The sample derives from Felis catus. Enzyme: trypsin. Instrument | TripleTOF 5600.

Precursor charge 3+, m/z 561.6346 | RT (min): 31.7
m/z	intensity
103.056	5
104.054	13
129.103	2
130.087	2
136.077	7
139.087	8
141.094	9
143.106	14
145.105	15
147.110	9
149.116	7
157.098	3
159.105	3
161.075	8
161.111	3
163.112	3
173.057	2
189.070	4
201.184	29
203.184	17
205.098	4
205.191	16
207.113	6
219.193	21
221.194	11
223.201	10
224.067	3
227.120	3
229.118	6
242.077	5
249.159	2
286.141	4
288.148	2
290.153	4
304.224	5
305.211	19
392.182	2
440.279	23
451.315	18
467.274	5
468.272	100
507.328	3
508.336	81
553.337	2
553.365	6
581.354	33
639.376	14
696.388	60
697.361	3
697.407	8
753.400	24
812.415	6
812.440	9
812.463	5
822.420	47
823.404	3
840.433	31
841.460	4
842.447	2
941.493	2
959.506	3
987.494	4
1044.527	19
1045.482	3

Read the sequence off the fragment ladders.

The precursor is at m/z 561.6346, its charge is 3+, and its neutral mass is 1681.882 Da.

y series, C-terminal residue first, counted from water plus a proton (19.018):
y1 451.315: +432.297 = K(+304.21)
y2 508.336: +57.021 = G
y3 639.376: +131.040 = M
From: last y ion; to: whole peptide (MH+); difference: 1043.51 = residues left unassigned

In the b series, reading runs from the N-terminus and begins at a proton (1.007):
b1 468.272: +467.265 = Y with the terminal +304.21
b2 581.354: +113.082 = L/I
b3 696.388: +115.034 = D
b4 753.400: +57.012 = G
b5 840.433: +87.033 = S
b6 987.494: +147.061 = F
b7 1044.527: +57.033 = G
MH+ less water exceeds the last b ion by 620.35, corresponding to residues left unassigned

With a calculated mass of 1681.896 Da, [iTRAQ8plex]-YIDGSFGMGK[iTRAQ8plex] is the matched peptide. The masses do not tell L from I, so that choice is not read from the ladders.

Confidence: 0.99
Matched peaks: 451.315 y1, 508.336 y2, 639.376 y3, 468.272 b1, 581.354 b2, 696.388 b3, 753.400 b4, 840.433 b5, 987.494 b6, 1044.527 b7, 822.420 b5-H2O, 440.279 a1, 553.365 a2, 812.440 a5, 959.506 a6, 229.118 int ID, 104.054 M immonium, 136.077 Y immonium, 305.211 intact tag